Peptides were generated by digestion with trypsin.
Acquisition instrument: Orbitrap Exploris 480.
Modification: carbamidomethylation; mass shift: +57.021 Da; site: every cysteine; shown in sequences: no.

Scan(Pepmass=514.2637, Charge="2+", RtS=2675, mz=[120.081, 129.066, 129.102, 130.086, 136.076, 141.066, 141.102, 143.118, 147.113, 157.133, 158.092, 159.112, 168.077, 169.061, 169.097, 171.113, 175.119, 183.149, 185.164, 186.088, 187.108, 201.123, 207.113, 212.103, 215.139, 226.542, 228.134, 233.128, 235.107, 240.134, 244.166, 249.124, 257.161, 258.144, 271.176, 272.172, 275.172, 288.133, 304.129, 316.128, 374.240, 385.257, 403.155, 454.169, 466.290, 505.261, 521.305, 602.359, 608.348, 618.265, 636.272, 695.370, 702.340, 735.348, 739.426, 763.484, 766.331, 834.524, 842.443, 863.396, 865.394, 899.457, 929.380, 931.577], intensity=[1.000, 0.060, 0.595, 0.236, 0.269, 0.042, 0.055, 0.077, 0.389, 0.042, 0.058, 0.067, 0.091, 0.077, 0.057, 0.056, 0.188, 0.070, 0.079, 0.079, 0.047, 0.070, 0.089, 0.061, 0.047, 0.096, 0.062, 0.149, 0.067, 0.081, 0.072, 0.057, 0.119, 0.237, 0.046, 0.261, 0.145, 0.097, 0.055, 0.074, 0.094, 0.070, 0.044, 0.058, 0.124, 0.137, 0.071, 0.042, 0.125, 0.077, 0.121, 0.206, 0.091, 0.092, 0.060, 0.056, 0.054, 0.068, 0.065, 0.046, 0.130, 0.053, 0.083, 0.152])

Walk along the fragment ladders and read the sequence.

Charge 2+ and m/z 514.2637 put the neutral mass of the precursor at 1026.513 Da.

y series, reading in from the C-terminus, initial value water plus a proton (19.018):
y1 147.113: +128.095 = K
y2 275.172: +128.059 = Q
y3 374.240: +99.068 = V
y4 521.305: +147.065 = F
y5 608.348: +87.043 = S
y6 695.370: +87.022 = S
y7 842.443: +147.073 = F
y8 899.457: +57.014 = G
Taking the last y ion from MH+ leaves 128.06 = Q

Match = QGFSSFVQK, mass (calc.) = 1026.513 Da.

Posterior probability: 0.99
Interpreted peaks: 147.113: y1 | 275.172: y2 | 374.240: y3 | 521.305: y4 | 608.348: y5 | 695.370: y6 | 842.443: y7 | 899.457: y8 | 186.088: b2 | 129.102: y1-18 | 130.086: y1-17 | 257.161: y2-18 | 258.144: y2-17 | 168.077: b2-18 | 169.061: b2-17 | 316.128: b3-17 | 403.155: b4-17 | 636.272: b6-18 | 735.348: b7-18 | 863.396: b8-18 | 158.092: a2 | 505.261: parent-18(2+) | 207.113: int(FS-28) | 228.134: int(VQ) | 235.107: int(FS) | 120.081: imm(F)